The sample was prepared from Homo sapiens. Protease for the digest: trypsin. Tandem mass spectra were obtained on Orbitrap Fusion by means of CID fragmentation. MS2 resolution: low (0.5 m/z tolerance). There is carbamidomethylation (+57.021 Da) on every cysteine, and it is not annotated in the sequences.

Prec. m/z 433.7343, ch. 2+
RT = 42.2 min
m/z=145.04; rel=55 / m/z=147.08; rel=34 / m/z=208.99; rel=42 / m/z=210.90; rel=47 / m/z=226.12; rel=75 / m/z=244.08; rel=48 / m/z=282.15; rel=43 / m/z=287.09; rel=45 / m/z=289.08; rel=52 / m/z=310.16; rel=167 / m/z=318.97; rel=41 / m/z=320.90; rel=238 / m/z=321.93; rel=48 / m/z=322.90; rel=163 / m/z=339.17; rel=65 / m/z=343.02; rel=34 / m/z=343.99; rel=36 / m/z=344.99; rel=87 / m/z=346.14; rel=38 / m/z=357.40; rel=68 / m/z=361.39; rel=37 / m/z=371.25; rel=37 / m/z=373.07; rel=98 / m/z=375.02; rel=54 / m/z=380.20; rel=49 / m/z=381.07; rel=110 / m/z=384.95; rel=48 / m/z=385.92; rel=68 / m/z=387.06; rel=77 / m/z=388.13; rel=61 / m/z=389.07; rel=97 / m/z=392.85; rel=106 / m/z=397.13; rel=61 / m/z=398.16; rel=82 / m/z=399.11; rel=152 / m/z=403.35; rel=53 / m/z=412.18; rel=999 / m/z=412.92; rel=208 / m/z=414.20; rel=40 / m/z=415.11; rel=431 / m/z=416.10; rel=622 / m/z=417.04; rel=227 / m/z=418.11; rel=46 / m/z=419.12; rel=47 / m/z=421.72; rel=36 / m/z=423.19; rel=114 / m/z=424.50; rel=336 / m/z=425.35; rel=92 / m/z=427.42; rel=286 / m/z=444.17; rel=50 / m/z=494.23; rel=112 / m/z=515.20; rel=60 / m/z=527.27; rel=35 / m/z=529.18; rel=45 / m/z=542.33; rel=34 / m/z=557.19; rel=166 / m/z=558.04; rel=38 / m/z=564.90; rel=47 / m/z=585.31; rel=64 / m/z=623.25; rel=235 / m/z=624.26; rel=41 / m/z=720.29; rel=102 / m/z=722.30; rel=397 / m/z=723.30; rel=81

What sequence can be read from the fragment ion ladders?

Since the precursor at m/z 433.7343 has charge 2+, its neutral mass is 865.454 Da.

Series: y; read from: C-terminus; start: water plus a proton (19.018):
y1 147.08: +128.06 = K/Q
y2 310.16: +163.08 = Y
y3 423.19: +113.03 = L/I
y4 494.23: +71.04 = A
y5 623.25: +129.02 = E
y6 722.30: +99.05 = V
What remains between the final y ion and the whole peptide (MH+)? 144.16 = perhaps G + S (order unknown)

b ions, from the N-terminus, starting at a proton (1.007):
b ion 145.04: +144.03 = perhaps G + S (order unknown)
b ion 244.08: +99.04 = V
b ion 373.07: +128.99 = E
b ion 444.17: +71.10 = A
b ion 557.19: +113.02 = L/I
b ion 720.29: +163.10 = Y
What is left from the last b ion to MH+ less water: 128.16 = K/Q

Sequence with mass gaps: [144.03 Da]VEALY(K/Q). I and L are not distinguished.

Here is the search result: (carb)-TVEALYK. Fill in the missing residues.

Gap 144.03 -> (carb)-T (144.053)
Total: 865.455 Da calculated, 865.454 Da from the precursor.

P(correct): 0.90
Labelled peaks: 145.04: b1; 147.08: y1; 226.12: b2-H2O; 244.08: b2; 310.16: y2; 344.99: a3; 373.07: b3; 416.10: a4; 423.19: y3; 424.50: parent-H2O++; 444.17: b4; 494.23: y4; 529.18: a5; 557.19: b5; 558.04: b5 M+1; 623.25: y5; 624.26: y5 M+1; 720.29: b6; 722.30: y6; 723.30: y6 M+1